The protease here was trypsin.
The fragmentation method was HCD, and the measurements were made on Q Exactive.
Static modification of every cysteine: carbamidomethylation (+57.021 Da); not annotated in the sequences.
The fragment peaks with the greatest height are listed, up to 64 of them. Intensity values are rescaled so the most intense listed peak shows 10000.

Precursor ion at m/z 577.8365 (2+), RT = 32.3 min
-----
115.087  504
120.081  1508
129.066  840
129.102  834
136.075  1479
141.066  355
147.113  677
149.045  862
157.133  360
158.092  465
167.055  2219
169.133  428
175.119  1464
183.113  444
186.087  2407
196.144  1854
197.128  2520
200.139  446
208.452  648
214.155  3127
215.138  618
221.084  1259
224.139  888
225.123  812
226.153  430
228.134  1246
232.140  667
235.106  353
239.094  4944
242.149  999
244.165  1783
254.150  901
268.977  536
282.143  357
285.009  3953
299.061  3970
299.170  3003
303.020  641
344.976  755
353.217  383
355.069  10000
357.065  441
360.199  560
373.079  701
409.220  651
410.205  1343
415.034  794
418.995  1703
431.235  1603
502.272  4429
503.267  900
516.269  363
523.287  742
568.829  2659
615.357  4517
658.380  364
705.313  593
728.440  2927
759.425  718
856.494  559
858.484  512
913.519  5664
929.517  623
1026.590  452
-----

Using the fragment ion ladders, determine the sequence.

Given a precursor m/z of 577.8365 and a charge of 2+, the neutral mass equals 1153.658 Da.

The y series goes from the C-terminus, and its starting value is water plus a proton (19.018):
y1 175.119: +156.101 = R
y2 232.140: +57.021 = G
y3 360.199: +128.059 = Q
y4 431.235: +71.036 = A
y5 502.272: +71.037 = A
y6 615.357: +113.085 = L/I
y7 728.440: +113.083 = L/I
y8 856.494: +128.054 = Q
y9 913.519: +57.025 = G
From the last y ion up to MH+: 241.15 = a gap that may be L/I + Q (this step gives no order)

b ladder, read from the N-terminal end, beginning with a proton (1.007):
b2 242.149: +241.142 = a gap that may be L/I + Q (this step gives no order)
b3 299.170: +57.021 = G

So far the sequence reads [241.142]GQLLAAQGR, with masses in place of the unread parts. Each L may be isoleucine.

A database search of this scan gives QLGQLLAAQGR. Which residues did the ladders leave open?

- QL: calculated 241.143, observed 241.142
Calculated mass 1153.657 Da; observed 1153.658 Da.

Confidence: 99%
Annotation: 913.519 [y9], 615.357 [y6], 502.272 [y5], 214.155 [a2], 299.170 [b3], 728.440 [y7], 568.829 [parent-H2O(2+)], 431.235 [y4], 175.119 [y1], 410.205 [b4-NH3], 242.149 [b2], 224.139 [b2-H2O], 225.123 [b2-NH3], 523.287 [b5-NH3], 232.140 [y2], 409.220 [b4-H2O], 360.199 [y3], 856.494 [y8], 158.092 [y1-NH3], 282.143 [b3-NH3]